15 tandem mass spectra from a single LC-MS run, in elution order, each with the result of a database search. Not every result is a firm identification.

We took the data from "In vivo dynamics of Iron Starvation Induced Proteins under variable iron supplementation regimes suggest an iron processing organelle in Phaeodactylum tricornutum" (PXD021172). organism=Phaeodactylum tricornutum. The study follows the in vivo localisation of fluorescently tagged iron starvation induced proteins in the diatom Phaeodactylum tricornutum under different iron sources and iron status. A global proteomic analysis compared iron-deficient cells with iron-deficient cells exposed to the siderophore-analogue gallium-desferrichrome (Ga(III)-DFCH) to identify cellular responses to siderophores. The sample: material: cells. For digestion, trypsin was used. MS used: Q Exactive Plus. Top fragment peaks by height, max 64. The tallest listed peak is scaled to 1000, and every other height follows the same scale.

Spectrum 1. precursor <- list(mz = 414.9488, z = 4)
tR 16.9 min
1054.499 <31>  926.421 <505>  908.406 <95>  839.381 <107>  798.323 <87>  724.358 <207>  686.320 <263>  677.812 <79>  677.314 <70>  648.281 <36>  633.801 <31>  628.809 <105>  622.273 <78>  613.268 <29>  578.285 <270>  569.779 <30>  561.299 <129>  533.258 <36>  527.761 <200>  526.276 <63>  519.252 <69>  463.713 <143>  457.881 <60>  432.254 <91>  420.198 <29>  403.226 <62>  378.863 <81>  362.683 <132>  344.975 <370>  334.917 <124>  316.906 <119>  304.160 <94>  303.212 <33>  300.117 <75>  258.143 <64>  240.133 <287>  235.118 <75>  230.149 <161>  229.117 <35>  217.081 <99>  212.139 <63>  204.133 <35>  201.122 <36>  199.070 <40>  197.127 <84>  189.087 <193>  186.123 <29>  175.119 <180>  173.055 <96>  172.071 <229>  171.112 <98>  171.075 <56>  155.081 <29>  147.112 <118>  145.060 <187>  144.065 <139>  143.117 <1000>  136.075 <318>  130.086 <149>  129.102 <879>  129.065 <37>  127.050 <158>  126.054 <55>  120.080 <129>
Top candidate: N[Deamidated]GIDTTKSDYEREK
Estimated confidence: good
Theoretical neutral mass: 1655.7639 Da
Cleavages seen: 11 of 13
Species: Phaeodactylum tricornutum
Measured neutral mass: 1655.766 Da
Fragment assignments: y1 (147.11) | y3 (432.25) | y4 (561.30) | y5 (724.36) | y5(2+) (362.68) | y6 (839.38) | y6(2+) (420.20) | y7 (926.42) | y7(2+) (463.71) | y8(2+) (527.76) | y9(2+) (578.29) | y10(2+) (628.81) | y11(2+) (686.32) | y11(3+) (457.88) | b2 (173.06) | b11(2+) (613.27) | y1-H2O (129.10) | y1-NH3 (130.09) | y7-H2O (908.41) | y8-NH3(2+) (519.25) | y11-H2O(2+) (677.31) | y11-NH3(2+) (677.81) | a2 (145.06) | a3 (258.14) | immonium Y (136.08)

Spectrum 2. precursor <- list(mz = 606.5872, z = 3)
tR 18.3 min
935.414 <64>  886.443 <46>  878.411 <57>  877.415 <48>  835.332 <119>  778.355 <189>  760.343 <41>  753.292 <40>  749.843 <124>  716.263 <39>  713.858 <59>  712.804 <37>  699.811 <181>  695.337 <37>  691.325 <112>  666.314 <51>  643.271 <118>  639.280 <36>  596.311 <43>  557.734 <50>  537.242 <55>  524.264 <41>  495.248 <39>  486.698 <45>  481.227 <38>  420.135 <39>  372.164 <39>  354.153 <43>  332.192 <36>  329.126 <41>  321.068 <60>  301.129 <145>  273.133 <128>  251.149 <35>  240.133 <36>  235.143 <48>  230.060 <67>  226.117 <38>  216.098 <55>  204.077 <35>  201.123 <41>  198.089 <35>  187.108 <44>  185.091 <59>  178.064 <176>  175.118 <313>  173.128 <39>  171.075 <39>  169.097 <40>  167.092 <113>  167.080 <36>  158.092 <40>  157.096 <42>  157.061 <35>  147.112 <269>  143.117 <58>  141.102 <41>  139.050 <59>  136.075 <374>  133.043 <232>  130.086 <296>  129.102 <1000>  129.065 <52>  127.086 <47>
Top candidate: C[Carbamidomethyl]C[Carbamidomethyl]VLGNAAHC[Carbamidomethyl]E[Carbamidomethyl]QADR
Estimated confidence: speculative
Not ruled out: C[Carbamidomethyl]C[Carbamidomethyl]VLGNAAHC[Carbamidomethyl]EQAD[Carbamidomethyl]R [speculative]
Measured neutral mass: 1816.740 Da
Fragment assignments (top candidate): y1 (175.12) | y6 (835.33) | y7(2+) (486.70) | y9(2+) (557.73) | y11(2+) (643.27) | y12(2+) (699.81) | b2 (321.07) | b3 (420.14) | y1-NH3 (158.09) | a1 (133.04)

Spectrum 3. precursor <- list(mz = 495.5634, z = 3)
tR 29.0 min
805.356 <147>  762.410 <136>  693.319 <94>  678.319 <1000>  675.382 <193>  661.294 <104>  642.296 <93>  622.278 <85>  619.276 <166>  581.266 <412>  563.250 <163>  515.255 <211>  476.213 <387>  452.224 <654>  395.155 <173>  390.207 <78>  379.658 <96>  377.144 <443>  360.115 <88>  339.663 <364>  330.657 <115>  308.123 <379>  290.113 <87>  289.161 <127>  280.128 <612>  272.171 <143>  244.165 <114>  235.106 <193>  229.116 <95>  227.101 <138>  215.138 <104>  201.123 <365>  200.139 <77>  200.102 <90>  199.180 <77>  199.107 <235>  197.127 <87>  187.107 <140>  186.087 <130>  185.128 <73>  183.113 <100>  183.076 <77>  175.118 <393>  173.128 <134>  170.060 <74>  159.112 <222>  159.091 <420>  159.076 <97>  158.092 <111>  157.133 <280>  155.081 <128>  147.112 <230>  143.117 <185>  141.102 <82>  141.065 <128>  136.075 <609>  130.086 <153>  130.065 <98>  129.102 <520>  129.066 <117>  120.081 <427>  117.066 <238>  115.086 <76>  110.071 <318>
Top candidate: [Carbamidomethyl]-SYSVQANPEGGRY
Estimated confidence: fair
Measured neutral mass: 1483.668 Da
Fragment assignments: y4 (452.22) | y5 (581.27) | y6 (678.32) | y6(2+) (339.66) | b2 (308.12) | b3 (395.16) | b5 (622.28) | b6 (693.32) | y5-H2O (563.25) | y6-NH3 (661.29) | y6-H2O(2+) (330.66) | b2-H2O (290.11) | b3-H2O (377.14) | b4-H2O (476.21) | a1 (117.07) | a2 (280.13) | internal AN-CO (158.09) | internal SV-CO (159.11) | internal AN (186.09) | internal SV (187.11) | internal PE-CO (199.11) | internal QA (200.10) | internal PE (227.10) | immonium Y (136.08)

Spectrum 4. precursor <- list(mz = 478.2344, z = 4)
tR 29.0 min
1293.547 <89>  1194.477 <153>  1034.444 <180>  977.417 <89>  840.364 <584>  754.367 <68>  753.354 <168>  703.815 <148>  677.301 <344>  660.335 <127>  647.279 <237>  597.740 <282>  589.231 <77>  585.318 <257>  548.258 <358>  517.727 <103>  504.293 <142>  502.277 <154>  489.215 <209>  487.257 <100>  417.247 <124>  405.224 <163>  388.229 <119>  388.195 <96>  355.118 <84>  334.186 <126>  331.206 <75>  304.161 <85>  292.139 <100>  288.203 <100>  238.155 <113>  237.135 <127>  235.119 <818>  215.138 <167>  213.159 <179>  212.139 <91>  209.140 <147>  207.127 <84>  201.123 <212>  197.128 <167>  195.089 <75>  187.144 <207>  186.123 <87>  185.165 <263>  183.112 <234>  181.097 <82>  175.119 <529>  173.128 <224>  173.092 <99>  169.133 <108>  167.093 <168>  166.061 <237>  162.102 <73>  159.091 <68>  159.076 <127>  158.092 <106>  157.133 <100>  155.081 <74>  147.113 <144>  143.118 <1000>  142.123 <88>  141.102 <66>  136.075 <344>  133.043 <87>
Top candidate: [Carbamidomethyl]-IPHVIVC[Carbamidomethyl]GHYEC[Carbamidomethyl]GGVR
Estimated confidence: tentative
Not ruled out: IPH[Carbamidomethyl]VIVC[Carbamidomethyl]GHYEC[Carbamidomethyl]GGVR [speculative]
Measured neutral mass: 1908.908 Da
Fragment assignments (top candidate): y1 (175.12) | y3 (331.21) | y4 (388.23) | y5 (548.26) | y6 (677.30) | y7 (840.36) | y8 (977.42) | y8(2+) (489.22) | y9 (1034.44) | y9(2+) (517.73) | y10 (1194.48) | y10(2+) (597.74) | y11 (1293.55) | y11(2+) (647.28) | y12(2+) (703.82) | y13(2+) (753.35) | b3 (405.22) | b4 (504.29) | y1-NH3 (158.09) | y10-NH3(2+) (589.23) | a1 (143.12) | internal GH-CO (167.09) | internal VI-CO (185.17) | internal GH (195.09) | internal HV-CO (209.14) | internal VI (213.16) | internal PH (235.12) | internal HV (237.14) | internal PHV (334.19) | internal C[Carbamidomethyl]GH (355.12) | immonium C(cam) (133.04) | immonium Y (136.08)

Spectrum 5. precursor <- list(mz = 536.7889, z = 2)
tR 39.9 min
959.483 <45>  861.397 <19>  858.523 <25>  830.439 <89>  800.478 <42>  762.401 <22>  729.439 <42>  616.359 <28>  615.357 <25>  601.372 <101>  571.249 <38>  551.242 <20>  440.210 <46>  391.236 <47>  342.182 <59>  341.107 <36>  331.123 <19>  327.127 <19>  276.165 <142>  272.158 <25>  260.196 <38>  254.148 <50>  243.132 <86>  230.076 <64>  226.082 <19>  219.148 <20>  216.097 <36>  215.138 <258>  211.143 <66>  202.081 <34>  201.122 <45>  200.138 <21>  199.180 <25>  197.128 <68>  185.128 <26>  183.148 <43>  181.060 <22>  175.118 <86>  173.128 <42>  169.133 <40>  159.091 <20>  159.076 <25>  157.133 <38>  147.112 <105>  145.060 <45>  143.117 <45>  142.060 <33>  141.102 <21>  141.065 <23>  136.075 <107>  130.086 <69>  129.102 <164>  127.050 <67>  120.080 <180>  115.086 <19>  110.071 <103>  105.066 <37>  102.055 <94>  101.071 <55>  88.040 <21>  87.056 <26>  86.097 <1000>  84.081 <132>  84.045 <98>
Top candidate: LEGD[Carbamidomethyl]PLMIK
Estimated confidence: fair
Measured neutral mass: 1071.563 Da
Fragment assignments: y1 (147.11) | y2 (260.20) | y3 (391.24) | y5 (601.37) | y7 (830.44) | y8 (959.48) | b2 (243.13) | y1-H2O (129.10) | y1-NH3 (130.09) | b5-H2O (551.24) | a2 (215.14) | a3 (272.16) | internal PL-CO (183.15) | internal GD[Carbamidomethyl]-CO (202.08) | internal PL (211.14) | internal GD[Carbamidomethyl] (230.08) | internal GD[Carbamidomethyl]P (327.13) | internal PLM (342.18) | internal GD[Carbamidomethyl]PL (440.21) | immonium E-H2O (84.05) | immonium K-NH3 (84.08) | immonium L/I (86.10) | immonium E (102.06)

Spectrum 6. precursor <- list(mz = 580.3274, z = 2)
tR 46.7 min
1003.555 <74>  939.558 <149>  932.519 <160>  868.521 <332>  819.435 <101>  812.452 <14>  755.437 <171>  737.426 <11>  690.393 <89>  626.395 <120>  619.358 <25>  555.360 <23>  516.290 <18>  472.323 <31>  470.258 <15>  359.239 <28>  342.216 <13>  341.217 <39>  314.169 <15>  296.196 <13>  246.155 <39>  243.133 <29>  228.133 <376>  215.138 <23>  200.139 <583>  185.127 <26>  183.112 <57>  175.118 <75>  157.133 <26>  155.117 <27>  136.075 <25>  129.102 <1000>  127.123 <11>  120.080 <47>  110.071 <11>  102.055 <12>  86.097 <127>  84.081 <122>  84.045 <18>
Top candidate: [Carbamidomethyl]-VALEAM[Oxidation]ILAR
Estimated confidence: good
Theoretical neutral mass: 1158.6431 Da
Cleavages seen: 9 of 9
Species: Phaeodactylum tricornutum
Measured neutral mass: 1158.640 Da
Fragment assignments: y1 (175.12) | y2 (246.16) | y3 (359.24) | y4 (472.32) | y5 (619.36) | y6 (690.39) | y7 (819.44) | y8 (932.52) | y9 (1003.56) | b2 (228.13) | b3 (341.22) | b4 (470.26) | y3-NH3 (342.22) | y5-CH4SO (555.36) | y6-CH4SO (626.40) | y7-CH4SO (755.44) | y8-CH4SO (868.52) | y9-CH4SO (939.56) | a1 (129.10) | a2 (200.14) | internal AL-CO (157.13) | internal AL (185.13) | internal LE-CO (215.14) | internal LE (243.13) | internal ALE (314.17) | immonium E-H2O (84.05) | immonium L/I (86.10) | immonium E (102.06)

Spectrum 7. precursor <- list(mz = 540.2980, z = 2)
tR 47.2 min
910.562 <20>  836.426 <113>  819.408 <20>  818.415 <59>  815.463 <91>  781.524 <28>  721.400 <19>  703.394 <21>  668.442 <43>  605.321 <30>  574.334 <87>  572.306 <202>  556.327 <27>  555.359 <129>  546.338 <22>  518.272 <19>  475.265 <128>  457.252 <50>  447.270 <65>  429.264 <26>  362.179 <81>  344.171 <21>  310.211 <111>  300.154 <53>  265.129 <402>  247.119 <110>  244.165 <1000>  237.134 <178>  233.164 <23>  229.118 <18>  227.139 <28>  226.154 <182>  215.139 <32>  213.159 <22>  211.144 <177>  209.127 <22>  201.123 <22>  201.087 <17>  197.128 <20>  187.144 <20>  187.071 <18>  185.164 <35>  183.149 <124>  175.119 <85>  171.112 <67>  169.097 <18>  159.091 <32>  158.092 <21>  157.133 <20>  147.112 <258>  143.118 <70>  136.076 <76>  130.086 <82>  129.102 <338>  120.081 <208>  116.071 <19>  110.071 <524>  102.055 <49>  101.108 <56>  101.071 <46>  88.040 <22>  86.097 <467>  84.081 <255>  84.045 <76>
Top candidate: [Formyl]-VHPIVFDPK
Estimated confidence: good
Theoretical neutral mass: 1078.5811 Da
Cleavages seen: 7 of 8
Species: Phaeodactylum tricornutum
Measured neutral mass: 1078.581 Da
Fragment assignments: y1 (147.11) | y2 (244.17) | y5 (605.32) | y7 (815.46) | b2 (265.13) | b3 (362.18) | b4 (475.27) | b5 (574.33) | b6 (721.40) | b7 (836.43) | y1-H2O (129.10) | y1-NH3 (130.09) | y2-H2O (226.15) | y2-NH3 (227.14) | b2-H2O (247.12) | b3-H2O (344.17) | b4-H2O (457.25) | b5-H2O (556.33) | b6-H2O (703.39) | b7-H2O (818.42) | a2 (237.13) | a4 (447.27) | a5 (546.34) | internal PI-CO (183.15) | internal IV-CO (185.16) | internal PI (211.14) | internal IV (213.16) | internal PIV (310.21) | internal PIVFD (572.31) | immonium K-NH3 (84.08) | immonium L/I (86.10) | immonium D (88.04) | immonium K (101.11) | immonium H (110.07) | immonium F (120.08)

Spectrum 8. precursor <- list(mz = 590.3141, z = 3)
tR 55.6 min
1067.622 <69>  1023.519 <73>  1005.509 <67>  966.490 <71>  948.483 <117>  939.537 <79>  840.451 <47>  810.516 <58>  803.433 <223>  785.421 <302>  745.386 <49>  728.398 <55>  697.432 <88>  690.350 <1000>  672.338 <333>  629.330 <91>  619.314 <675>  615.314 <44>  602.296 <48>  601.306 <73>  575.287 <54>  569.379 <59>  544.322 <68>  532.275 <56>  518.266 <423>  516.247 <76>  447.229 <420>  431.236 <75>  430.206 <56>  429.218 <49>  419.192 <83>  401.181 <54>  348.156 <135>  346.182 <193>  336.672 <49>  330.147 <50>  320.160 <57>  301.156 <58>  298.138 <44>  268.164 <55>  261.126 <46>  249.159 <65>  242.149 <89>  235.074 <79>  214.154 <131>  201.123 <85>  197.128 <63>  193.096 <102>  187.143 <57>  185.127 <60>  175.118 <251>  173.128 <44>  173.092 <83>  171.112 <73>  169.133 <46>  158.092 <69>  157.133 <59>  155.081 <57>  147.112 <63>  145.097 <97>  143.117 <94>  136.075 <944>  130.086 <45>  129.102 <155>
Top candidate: ISM[Dioxidation]LAVVGYIATATGNR
Estimated confidence: good
Theoretical neutral mass: 1767.9189 Da
Cleavages seen: 10 of 16
Species: Phaeodactylum tricornutum
Measured neutral mass: 1767.920 Da
Fragment assignments: y1 (175.12) | y3 (346.18) | y4 (447.23) | y5 (518.27) | y6 (619.31) | y7 (690.35) | y10 (1023.52) | b2 (201.12) | b8 (803.43) | b9 (966.49) | y1-NH3 (158.09) | y4-H2O (429.22) | y4-NH3 (430.21) | y6-H2O (601.31) | y6-H2O(2+) (301.16) | y7-H2O (672.34) | y7-H2O(2+) (336.67) | y10-H2O (1005.51) | b6-H2O (629.33) | b7-H2O (728.40) | b8-H2O (785.42) | b9-H2O (948.48) | a2 (173.13) | internal AV-CO (143.12) | internal AT-CO (145.10) | internal AT-H2O (155.08) | internal LA-CO (157.13) | internal AV (171.11) | internal AT (173.09) | internal LA (185.13) | internal VGY (320.16) | internal M[Dioxidation]LA (348.16) | immonium Y (136.08)

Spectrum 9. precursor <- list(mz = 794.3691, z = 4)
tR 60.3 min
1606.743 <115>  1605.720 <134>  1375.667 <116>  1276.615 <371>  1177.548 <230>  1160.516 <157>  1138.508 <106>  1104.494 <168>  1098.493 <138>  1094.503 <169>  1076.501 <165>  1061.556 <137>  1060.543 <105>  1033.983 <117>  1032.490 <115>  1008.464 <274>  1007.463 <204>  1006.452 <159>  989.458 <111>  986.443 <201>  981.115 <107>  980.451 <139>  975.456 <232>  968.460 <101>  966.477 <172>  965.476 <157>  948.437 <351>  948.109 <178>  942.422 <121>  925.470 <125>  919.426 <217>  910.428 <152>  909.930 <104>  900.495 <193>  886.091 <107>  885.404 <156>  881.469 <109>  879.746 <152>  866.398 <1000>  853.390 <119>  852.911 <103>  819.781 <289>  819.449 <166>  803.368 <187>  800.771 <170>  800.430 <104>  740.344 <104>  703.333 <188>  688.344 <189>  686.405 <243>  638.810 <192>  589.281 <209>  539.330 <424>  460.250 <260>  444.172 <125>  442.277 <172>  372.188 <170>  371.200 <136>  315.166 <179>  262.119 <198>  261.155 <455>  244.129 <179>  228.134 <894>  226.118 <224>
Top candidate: not identified
Measured neutral mass: 3173.447 Da

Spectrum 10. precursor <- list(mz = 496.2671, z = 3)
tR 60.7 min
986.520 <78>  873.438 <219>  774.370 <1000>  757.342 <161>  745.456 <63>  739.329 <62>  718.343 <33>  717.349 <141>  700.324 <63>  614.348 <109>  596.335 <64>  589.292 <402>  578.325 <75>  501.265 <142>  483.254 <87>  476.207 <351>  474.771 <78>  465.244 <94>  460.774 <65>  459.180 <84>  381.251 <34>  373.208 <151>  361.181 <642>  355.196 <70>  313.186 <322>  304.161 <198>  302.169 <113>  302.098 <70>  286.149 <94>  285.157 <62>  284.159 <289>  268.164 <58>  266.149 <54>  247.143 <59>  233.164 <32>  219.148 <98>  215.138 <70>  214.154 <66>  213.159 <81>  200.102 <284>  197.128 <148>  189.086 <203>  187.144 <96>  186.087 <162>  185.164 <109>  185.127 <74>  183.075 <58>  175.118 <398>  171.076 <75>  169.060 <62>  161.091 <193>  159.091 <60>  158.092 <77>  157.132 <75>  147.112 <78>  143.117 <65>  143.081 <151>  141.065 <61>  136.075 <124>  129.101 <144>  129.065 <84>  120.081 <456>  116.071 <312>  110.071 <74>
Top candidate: STIAQLVGQLD[Carbamidomethyl]ER
Estimated confidence: tentative
Not ruled out: STIAQLVGQLDE[Carbamidomethyl]R [speculative]
Measured neutral mass: 1485.779 Da
Fragment assignments (top candidate): y1 (175.12) | y2 (304.16) | y3 (476.21) | y4 (589.29) | y5 (717.35) | y6 (774.37) | y7 (873.44) | y8 (986.52) | b2 (189.09) | b3 (302.17) | b4 (373.21) | b5 (501.27) | b6 (614.35) | y1-NH3 (158.09) | y2-H2O (286.15) | y3-NH3 (459.18) | y5-NH3 (700.32) | y6-NH3 (757.34) | b2-H2O (171.08) | b3-H2O (284.16) | b4-H2O (355.20) | b5-H2O (483.25) | b6-H2O (596.34) | a2 (161.09) | internal IA-CO (157.13) | internal IA (185.13) | internal LV-CO (185.16) | internal GQ (186.09) | internal TI-CO (187.14) | internal TI-H2O (197.13) | internal AQ (200.10) | internal LV (213.16) | internal TI (215.14) | internal VGQ (285.16) | internal D[Carbamidomethyl]E (302.10) | internal IAQ (313.19)

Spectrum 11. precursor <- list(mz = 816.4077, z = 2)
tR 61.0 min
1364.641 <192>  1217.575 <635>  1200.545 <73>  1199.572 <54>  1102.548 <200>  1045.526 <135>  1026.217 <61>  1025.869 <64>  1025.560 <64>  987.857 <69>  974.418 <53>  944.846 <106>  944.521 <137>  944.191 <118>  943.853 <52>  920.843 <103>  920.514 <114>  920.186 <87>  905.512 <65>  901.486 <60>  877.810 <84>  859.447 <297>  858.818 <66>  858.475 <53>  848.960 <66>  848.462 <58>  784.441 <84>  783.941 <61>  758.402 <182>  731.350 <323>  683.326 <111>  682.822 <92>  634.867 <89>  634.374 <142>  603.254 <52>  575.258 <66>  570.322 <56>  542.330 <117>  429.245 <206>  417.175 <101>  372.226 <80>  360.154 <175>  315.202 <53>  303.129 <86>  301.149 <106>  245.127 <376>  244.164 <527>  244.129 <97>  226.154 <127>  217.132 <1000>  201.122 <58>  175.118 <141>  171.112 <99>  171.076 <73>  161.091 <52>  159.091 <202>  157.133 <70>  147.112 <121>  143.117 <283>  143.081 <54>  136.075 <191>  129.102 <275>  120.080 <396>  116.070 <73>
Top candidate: AVPFN[Deamidated]GWTSELGGAPK
Estimated confidence: firm
Theoretical neutral mass: 1630.7991 Da
Cleavages seen: 13 of 15
Species: Phaeodactylum tricornutum
Measured neutral mass: 1630.801 Da
Fragment assignments: y1 (147.11) | y2 (244.16) | y3 (315.20) | y4 (372.23) | y5 (429.25) | y6 (542.33) | y8 (758.40) | y9 (859.45) | y10 (1045.53) | y11 (1102.55) | y12 (1217.58) | y13 (1364.64) | y13(2+) (682.82) | y14(2+) (731.35) | b2 (171.11) | y1-H2O (129.10) | y2-H2O (226.15) | y12-H2O (1199.57) | y12-NH3 (1200.55) | a2 (143.12) | internal PF-CO (217.13) | internal PF (245.13) | internal PFN[Deamidated] (360.15) | internal PFN[Deamidated]G (417.18) | internal PFN[Deamidated]GW (603.25) | immonium F (120.08) | immonium W (159.09) | y13(2+)+i (683.33)

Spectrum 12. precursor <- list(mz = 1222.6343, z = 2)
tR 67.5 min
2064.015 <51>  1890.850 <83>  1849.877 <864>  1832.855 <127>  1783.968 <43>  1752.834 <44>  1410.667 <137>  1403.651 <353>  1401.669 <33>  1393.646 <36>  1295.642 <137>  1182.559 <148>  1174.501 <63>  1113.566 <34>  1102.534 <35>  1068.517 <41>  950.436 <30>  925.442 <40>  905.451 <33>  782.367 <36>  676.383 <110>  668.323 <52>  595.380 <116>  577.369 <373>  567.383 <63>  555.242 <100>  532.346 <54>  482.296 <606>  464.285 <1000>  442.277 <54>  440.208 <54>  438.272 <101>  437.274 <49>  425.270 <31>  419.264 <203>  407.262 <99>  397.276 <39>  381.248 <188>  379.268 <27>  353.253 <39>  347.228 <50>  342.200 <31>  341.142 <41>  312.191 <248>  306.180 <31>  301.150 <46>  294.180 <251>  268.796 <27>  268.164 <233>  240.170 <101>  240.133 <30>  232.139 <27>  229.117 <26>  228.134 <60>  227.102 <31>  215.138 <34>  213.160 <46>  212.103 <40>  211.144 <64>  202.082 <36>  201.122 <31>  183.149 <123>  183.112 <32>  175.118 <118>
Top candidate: [Carbamidomethyl]-LPITIPENVDINYNDSEITVK
Estimated confidence: fair
Measured neutral mass: 2443.254 Da
Fragment assignments: y3 (347.23) | y6 (676.38) | y8 (905.45) | y9 (1068.52) | y10 (1182.56) | y11 (1295.64) | y12 (1410.67) | y15 (1752.83) | y16 (1849.88) | y16(2+) (925.44) | y18 (2064.02) | b2 (268.16) | b3 (381.25) | b4 (482.30) | b5 (595.38) | y12-NH3 (1393.65) | y16-NH3 (1832.86) | b4-H2O (464.29) | b5-H2O (577.37) | a2 (240.17) | a3 (353.25) | a5 (567.38) | internal TV-H2O (183.11) | internal PI-CO (183.15) | internal TV (201.12) | internal PI (211.14) | internal IT (215.14) | internal PE (227.10) | internal IN (228.13) | internal DI (229.12) | internal PIT-H2O (294.18) | internal PIT (312.19) | internal PEN (341.14) | internal PENVD (555.24) | internal PENVDI (668.32)

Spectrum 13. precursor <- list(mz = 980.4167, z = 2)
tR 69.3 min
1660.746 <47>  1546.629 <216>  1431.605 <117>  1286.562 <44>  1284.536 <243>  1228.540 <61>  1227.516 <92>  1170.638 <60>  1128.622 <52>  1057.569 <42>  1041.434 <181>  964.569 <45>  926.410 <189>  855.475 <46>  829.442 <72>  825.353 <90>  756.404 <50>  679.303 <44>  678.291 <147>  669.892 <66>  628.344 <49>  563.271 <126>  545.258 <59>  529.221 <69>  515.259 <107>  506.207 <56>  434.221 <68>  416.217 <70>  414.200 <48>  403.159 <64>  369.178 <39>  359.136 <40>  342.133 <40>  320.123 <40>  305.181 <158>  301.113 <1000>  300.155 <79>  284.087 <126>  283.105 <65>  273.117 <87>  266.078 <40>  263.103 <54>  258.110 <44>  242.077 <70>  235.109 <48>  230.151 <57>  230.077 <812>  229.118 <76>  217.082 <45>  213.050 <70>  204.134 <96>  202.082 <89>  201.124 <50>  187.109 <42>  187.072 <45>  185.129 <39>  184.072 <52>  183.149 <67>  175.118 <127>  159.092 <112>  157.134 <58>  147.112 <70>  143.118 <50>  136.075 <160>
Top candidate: NDAIDFGWDTFDEETK[Carbamidomethyl]
Estimated confidence: tentative
Not ruled out: NDAIDFGWDTFDEE[Carbamidomethyl]TK [speculative]
Measured neutral mass: 1958.819 Da
Fragment assignments (top candidate): y1 (204.13) | y2 (305.18) | y3 (434.22) | y4 (563.27) | y5 (678.29) | y6 (825.35) | y7 (926.41) | y8 (1041.43) | y9 (1227.52) | y10 (1284.54) | y11 (1431.61) | y12 (1546.63) | b2 (230.08) | b3 (301.11) | b4 (414.20) | b5 (529.22) | y1-NH3 (187.11) | y3-H2O (416.22) | y4-H2O (545.26) | b2-NH3 (213.05) | b3-H2O (283.11) | b3-NH3 (284.09) | a2 (202.08) | a3 (273.12) | internal AI-CO (157.13) | internal AI (185.13) | internal DA (187.07) | internal ID-CO (201.12) | internal DT (217.08) | internal ID (229.12) | internal DF-CO (235.11) | internal DF (263.10) | internal DAI (300.16) | internal DFG (320.12) | internal GWD (359.14) | internal WDT (403.16) | immonium W (159.09)

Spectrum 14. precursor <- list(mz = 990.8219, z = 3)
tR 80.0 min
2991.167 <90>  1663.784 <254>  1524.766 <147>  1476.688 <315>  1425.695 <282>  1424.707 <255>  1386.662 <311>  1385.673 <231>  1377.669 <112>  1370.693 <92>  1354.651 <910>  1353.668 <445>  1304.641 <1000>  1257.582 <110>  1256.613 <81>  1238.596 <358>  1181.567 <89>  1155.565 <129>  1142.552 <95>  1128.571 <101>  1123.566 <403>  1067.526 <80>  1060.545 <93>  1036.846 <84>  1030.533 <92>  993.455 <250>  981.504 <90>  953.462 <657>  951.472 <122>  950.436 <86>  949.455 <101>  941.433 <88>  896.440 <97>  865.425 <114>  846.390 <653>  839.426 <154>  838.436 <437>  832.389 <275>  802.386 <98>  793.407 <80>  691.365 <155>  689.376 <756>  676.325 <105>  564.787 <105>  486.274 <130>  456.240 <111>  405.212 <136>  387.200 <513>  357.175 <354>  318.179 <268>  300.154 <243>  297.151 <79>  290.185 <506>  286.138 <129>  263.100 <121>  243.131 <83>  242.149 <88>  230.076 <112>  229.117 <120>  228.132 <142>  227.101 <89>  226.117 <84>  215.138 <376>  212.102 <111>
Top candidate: TLSSSTQAHIEIDSLFDGIDFNSTITR with an M+2 precursor
Estimated confidence: good
Theoretical neutral mass: 2967.4462 Da
Cleavages seen: 9 of 26
Species: Phaeodactylum tricornutum
Measured neutral mass: 2969.444 Da (M+2 peak)
Fragment assignments: y6 (691.37) | y7 (838.44) | y8 (953.46) | y10 (1123.57) | y11 (1238.60) | y12 (1385.67) | y14(2+) (793.41) | y25(2+) (1377.67) | b2 (215.14) | b11 (1155.57) | y26-NH3(2+) (1425.70) | internal DGI (286.14)

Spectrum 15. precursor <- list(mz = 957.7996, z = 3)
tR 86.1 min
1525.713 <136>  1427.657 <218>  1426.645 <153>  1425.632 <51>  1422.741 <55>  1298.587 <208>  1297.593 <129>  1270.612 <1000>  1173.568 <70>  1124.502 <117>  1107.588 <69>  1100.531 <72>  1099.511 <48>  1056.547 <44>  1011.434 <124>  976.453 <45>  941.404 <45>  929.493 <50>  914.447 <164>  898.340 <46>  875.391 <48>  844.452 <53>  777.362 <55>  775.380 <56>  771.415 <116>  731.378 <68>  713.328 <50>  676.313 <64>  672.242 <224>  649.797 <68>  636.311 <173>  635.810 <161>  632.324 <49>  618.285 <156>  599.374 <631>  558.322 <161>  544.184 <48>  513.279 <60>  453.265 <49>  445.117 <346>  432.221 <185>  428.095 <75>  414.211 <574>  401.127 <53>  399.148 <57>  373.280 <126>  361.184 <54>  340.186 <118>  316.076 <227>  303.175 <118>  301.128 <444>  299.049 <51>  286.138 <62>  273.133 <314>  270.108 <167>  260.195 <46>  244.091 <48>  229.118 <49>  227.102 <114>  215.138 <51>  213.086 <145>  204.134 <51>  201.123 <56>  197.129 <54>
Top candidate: NWLVFDNSYFTTIPDESAD[Carbamidomethyl]PELLK
Estimated confidence: fair
Measured neutral mass: 2870.377 Da
Fragment assignments: y2 (260.20) | y3 (373.28) | y5 (599.37) | y6 (771.42) | y8 (929.49) | y10 (1173.57) | y11 (1270.61) | y11(2+) (635.81) | b2 (301.13) | b3 (414.21) | b4 (513.28) | b6 (775.38) | b8 (976.45) | a2 (273.13) | internal TI-H2O (197.13) | internal PD (213.09) | internal TI (215.14) | internal PE (227.10) | internal AD[Carbamidomethyl] (244.09) | internal D[Carbamidomethyl]P (270.11) | internal PEL (340.19) | internal D[Carbamidomethyl]PE (399.15) | internal PDESAD[Carbamidomethyl] (672.24) | y11(2+)+i (636.31)